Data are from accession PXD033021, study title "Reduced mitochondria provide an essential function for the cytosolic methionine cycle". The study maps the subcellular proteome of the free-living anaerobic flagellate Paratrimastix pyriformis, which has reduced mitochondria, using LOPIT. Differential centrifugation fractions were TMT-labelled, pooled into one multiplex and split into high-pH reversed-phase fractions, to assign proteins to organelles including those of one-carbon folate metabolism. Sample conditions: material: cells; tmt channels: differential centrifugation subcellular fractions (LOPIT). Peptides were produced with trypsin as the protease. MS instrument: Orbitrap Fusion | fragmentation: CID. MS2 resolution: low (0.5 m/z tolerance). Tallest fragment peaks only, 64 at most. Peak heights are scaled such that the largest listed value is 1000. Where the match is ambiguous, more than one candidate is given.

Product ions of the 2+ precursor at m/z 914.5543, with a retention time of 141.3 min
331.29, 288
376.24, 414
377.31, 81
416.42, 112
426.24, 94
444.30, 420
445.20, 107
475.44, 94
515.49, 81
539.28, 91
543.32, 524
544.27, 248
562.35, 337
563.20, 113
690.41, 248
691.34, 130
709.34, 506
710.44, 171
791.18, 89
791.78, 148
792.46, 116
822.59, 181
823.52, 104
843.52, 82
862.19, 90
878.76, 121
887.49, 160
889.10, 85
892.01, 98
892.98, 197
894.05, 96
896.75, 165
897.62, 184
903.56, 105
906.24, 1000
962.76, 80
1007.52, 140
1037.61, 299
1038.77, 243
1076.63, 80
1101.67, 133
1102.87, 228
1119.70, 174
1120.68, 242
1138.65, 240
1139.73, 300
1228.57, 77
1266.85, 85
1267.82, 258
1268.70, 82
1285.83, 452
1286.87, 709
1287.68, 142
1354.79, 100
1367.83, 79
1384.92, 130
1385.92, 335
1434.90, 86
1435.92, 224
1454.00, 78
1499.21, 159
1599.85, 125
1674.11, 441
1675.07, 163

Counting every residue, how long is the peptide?
12 residues long.

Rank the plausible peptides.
{"[+229.1629]-TLVFTNTIFSVK[+229.1629]": "99%"}

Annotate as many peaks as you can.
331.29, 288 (b1)
376.24, 414 (y1)
377.31, 81 (y1 isotope)
416.42, 112 (a2)
426.24, 94 (b2-H2O)
444.30, 420 (b2)
445.20, 107 (b2 isotope)
475.44, 94 (y2)
515.49, 81 (a3)
539.28, 91 (none)
543.32, 524 (b3)
544.27, 248 (b3 isotope)
562.35, 337 (y3)
563.20, 113 (y3 isotope)
690.41, 248 (b4)
691.34, 130 (b4 isotope)
709.34, 506 (y4)
710.44, 171 (y4 isotope)
791.18, 89 (none)
791.78, 148 (none)
792.46, 116 (none)
822.59, 181 (y5)
823.52, 104 (y5 isotope)
843.52, 82 (none)
862.19, 90 (none)
878.76, 121 (none)
887.49, 160 (b6-H2O)
889.10, 85 (none)
892.01, 98 (none)
892.98, 197 (none)
894.05, 96 (none)
896.75, 165 (none)
897.62, 184 (none)
903.56, 105 (none)
906.24, 1000 (none)
962.76, 80 (none)
1007.52, 140 (none)
1037.61, 299 (y7)
1038.77, 243 (y7 isotope)
1076.63, 80 (none)
1101.67, 133 (b8-H2O)
1102.87, 228 (none)
1119.70, 174 (b8)
1120.68, 242 (y8-H2O)
1138.65, 240 (y8)
1139.73, 300 (none)
1228.57, 77 (none)
1266.85, 85 (b9)
1267.82, 258 (none)
1268.70, 82 (none)
1285.83, 452 (y9)
1286.87, 709 (none)
1287.68, 142 (none)
1354.79, 100 (none)
1367.83, 79 (y10-NH3)
1384.92, 130 (y10)
1385.92, 335 (none)
1434.90, 86 (b11-H2O)
1435.92, 224 (none)
1454.00, 78 (none)
1499.21, 159 (none)
1599.85, 125 (none)
1674.11, 441 (none)
1675.07, 163 (none)

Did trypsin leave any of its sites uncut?
Zero.

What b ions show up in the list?
b1, b2, b3, b4, b8 and b9.

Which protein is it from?
ATP-dependent RNA helicase (PAPYR_8558, A0ABQ8UAC5), residues 581 to 592.